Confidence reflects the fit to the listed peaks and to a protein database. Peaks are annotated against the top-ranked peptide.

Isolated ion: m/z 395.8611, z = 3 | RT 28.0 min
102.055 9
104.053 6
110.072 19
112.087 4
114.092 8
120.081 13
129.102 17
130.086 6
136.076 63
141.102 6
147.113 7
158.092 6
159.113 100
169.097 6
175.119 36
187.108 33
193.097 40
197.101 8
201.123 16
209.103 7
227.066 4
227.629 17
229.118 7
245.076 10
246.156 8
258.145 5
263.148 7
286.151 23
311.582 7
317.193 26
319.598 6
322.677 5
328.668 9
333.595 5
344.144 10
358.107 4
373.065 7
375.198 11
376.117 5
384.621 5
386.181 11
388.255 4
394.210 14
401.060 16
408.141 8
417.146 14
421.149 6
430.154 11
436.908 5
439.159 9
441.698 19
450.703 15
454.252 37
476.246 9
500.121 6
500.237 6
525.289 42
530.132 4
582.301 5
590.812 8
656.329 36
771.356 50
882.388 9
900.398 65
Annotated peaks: a2 = 159.113, y8 = 900.398, y7 = 771.356, y5 = 525.289, y4 = 454.252, y1 = 175.119, y6 = 656.329, b2 = 187.108, y3 = 317.193, imm(H) = 110.072, y8-H2O^2 = 441.698, y4^2 = 227.629, VE-CO internal = 201.123, y8^2 = 450.703, y7^2 = 386.181, ED internal = 245.076, VED internal = 344.144, imm(E) = 102.055, y6^2 = 328.668, y8-H2O = 882.388, y2 = 246.156, y5^2 = 263.148, VE internal = 229.118, AH internal = 209.103, b2-H2O = 169.097, imm(M) = 104.053, y9^2 = 500.237, y1-NH3 = 158.092, EDM internal = 376.117, ED-H2O internal = 227.066, imm(R-NH3) = 112.087, EDM-H2O internal = 358.107
Likeliest peptide: VSVEDMAHAAR
ID confidence: 99%
Mods: none
Molecular formula: C48H80N16O17S
Monoisotopic mass: 1184.5608 Da
Intensity explained: 64%
Bonds covered: 9 of 10
Source protein: Up-regulator of cell proliferation (URGCP, Q8TCY9)
Residues: 446-456
Taxon: Homo sapiens
Order taken from the database: V1-S2

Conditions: The analysed material came from Homo sapiens. Conditions of this sample: strain: HEK293; material: cells; extract: total proteome; method: SILAC labelling; fraction: 03. enzyme=trypsin. The fragments were produced by HCD.